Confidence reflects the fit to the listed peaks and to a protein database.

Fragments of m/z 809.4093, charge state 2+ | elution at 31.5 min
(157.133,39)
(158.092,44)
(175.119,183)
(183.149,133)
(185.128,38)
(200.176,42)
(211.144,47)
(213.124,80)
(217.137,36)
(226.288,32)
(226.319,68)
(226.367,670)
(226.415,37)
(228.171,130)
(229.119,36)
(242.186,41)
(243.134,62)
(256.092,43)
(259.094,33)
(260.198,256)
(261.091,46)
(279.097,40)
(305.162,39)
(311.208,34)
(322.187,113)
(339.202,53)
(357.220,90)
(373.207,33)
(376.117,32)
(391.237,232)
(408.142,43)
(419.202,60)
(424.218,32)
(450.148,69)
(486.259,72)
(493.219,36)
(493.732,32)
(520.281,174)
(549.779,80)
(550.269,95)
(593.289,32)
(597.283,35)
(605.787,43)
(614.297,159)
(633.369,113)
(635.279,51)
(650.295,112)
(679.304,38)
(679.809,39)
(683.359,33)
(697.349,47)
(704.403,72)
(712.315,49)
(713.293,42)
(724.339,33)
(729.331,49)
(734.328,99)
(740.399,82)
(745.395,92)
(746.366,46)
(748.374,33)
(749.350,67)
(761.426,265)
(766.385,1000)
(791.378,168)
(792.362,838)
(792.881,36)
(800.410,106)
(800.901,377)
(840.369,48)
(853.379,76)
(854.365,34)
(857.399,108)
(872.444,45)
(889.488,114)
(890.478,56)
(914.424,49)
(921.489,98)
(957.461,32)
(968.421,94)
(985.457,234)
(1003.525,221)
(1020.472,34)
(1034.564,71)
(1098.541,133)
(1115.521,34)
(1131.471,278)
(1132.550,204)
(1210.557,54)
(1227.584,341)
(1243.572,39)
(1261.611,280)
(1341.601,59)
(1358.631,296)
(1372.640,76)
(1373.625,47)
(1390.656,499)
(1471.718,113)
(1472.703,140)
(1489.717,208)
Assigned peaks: 260.198 (y2 +IK), 391.237 (y3 +M), 520.281 (y4 +E), 633.369 (y5 +L), 704.403 (y6 +A), 761.426 (y7 +G), 889.488 (y8 +Q), 1003.525 (y9 +N), 1132.550 (y10 +E), 1261.611 (y11 +E), 1390.656 (y12 +E), 1489.717 (y13 +V), 228.171 (b2 +KV), 357.220 (b3 +E), 486.259 (b4 +E), 729.331 (b6 +EN), 857.399 (b7 +Q), 914.424 (b8 +G), 985.457 (b9 +A), 1098.541 (b10 +L), 549.779 (b10²⁺), 1227.584 (b11 +E), 614.297 (b11²⁺), 1358.631 (b12 +M), 679.809 (b12²⁺), 1471.718 (b13 +I), 242.186 (y2-H2O), 872.444 (y8-NH3), 1115.521 (y10-NH3), 1372.640 (y12-H2O), 1373.625 (y12-NH3), 1472.703 (y13-NH3), 211.144 (b2-NH3), 339.202 (b3-H2O), 597.283 (b5-H2O), 712.315 (b6-NH3), 840.369 (b7-NH3), 968.421 (b9-NH3), 1210.557 (b11-NH3), 605.787 (b11-NH3²⁺), 1341.601 (b12-NH3), 200.176 (a2), 957.461 (a9), 800.410 (parent-H2O²⁺), 800.901 (parent-NH3²⁺), 157.133 (int AL-CO), 185.128 (int AL), 229.119 (int VE), 243.134 (int LE), 259.094 (int EE), 261.091 (int EM)
Interpretation: KVEEENQGALEMIK [secure]
Monoisotopic mass: 1616.8080 Da
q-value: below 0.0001

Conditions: In terms of species, the sample is from Homo sapiens. Digestion protease: trypsin. Note that the data were acquired on Orbitrap Exploris 480 with HCD fragmentation.